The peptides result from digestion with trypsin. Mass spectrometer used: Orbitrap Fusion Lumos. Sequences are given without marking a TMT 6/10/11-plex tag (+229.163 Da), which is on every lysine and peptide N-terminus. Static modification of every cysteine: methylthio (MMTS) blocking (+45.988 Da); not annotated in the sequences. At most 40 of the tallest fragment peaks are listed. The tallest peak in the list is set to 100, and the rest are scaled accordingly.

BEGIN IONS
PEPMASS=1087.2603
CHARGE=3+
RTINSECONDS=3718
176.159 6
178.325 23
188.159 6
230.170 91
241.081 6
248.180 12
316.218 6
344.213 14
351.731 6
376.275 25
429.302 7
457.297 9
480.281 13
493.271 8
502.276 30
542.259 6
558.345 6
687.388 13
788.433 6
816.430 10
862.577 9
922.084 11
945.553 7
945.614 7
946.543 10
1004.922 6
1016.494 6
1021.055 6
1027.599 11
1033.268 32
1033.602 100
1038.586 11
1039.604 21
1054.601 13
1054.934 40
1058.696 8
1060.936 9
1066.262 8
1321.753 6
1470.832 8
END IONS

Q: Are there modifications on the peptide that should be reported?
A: Yes, report oxidation on M6 and phosphorylation on T17.

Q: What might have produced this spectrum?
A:
1. NLTEEM[+15.9949]AGLDENIAKLT[+79.9663]KEK: 99%

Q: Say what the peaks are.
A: 230.17 is intact tag, 316.22 is a1, 344.21 is b1, 376.28 is y1, 429.30 is a2, 457.30 is b2, 558.35 is b3, 687.39 is b4, 788.43 is a5, 816.43 is b5, 862.58 is y3, 922.08 is y10-H3PO4^2, 945.61 is y4-H3PO4, 1016.49 is b7-H2O, 1054.60 is prec-H3PO4^3, 1054.93 is prec-H3PO4^3 M+1, 1058.70 is y5-H3PO4

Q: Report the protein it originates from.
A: Myosin-4 (Myh4, Q5SX39), residues 981 to 1000 (not unique: other genes encoding it, 1).